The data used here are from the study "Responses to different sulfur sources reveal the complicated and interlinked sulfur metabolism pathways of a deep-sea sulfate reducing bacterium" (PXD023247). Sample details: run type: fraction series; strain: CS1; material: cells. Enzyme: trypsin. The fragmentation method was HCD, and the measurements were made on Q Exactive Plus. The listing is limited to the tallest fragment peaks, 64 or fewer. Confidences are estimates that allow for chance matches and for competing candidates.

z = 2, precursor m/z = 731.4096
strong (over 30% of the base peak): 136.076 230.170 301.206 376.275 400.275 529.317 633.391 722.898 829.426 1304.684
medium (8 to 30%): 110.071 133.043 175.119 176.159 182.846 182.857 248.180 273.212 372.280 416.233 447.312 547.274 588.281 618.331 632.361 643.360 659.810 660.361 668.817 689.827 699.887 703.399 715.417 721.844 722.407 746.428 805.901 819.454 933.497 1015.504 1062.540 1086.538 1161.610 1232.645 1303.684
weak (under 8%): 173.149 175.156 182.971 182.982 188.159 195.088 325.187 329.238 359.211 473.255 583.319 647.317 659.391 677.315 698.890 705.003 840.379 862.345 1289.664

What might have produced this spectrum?
1. (+229.16)-AVENGEWAK(+229.16): 0.99

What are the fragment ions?
230.170: intact tag, 273.212: a1, 301.206: b1, 372.280: a2, 376.275: y1, 400.275: b2, 447.312: y2, 529.317: b3, 633.391: y3, 643.360: b4, 722.407: p-H2O^2+, 722.898: p-NH3^2+, 819.454: y5, 829.426: b6, 933.497: y6, 1015.504: b7, 1062.540: y7, 1086.538: b8, 1161.610: y8

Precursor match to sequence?
Error +1.2 ppm vs. calculated m/z 731.4087.

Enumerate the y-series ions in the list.
y1, y2, y3, y5, y6, y7 and y8.

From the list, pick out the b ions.
b1, b2, b3, b4, b6, b7 and b8.

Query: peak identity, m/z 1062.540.
m/z 1062.540 is assigned as y7, that is, the last 7 residues (ENGEWAK), charge 1+.